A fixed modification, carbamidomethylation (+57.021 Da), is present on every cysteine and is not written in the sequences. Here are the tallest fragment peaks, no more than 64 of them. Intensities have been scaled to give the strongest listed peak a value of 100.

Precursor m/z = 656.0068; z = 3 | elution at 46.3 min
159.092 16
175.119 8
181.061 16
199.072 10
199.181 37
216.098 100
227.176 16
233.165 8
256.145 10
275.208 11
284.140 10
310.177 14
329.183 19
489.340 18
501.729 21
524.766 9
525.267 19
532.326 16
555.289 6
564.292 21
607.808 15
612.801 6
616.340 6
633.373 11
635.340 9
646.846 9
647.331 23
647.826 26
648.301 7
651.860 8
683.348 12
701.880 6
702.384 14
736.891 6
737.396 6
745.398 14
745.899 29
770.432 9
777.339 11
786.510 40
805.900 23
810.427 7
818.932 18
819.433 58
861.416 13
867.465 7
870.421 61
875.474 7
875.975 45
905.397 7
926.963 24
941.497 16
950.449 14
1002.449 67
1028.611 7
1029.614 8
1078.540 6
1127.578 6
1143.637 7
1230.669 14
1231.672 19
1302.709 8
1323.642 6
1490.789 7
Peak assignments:
199.181 → a2
227.176 → b2
310.177 → y2
635.340 → y5
805.900 → y15 2+
861.416 → y16-H2O 2+
870.421 → y16 2+
926.963 → y17 2+
950.449 → y8
1078.540 → y9
1323.642 → y12
ID: ILESSLSSAKGEEPVEYK
Confidence: 90%
Calculated mass: 1964.9943 Da; Matched intensity: 20%; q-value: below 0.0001; Protein match: Integrin alpha-5 (Itga5, A0A061IJ01); Residues: 123-140; Protein's organism: Cricetulus griseus; Measured neutral mass: 1964.999 Da; Residues whose order the peaks leave open: S4-L6, S7-A9, G11-E13, P14-E16, Y17-K18
Likely co-fragmented peptide: AGAGQVAQPWPQESEEQR [z=3] - y1 175.119, b7 555.289, b8 683.348, y6 777.339, y7 905.397, y8 1002.449

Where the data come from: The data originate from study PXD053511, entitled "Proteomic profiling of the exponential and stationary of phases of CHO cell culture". Sample source (organism): Cricetulus griseus. Sample details: strain: CHO-K1GS (non-antibody producing); material: cell pellet; medium: CD FortiCHO with 4 mM L-glutamine; treatment: cycloheximide before harvest; dose: 100 µg/ml for 5 min; time: 96 h (exponential phase). Enzyme used for proteolysis: trypsin. How were the spectra acquired? On Orbitrap Eclipse, using HCD.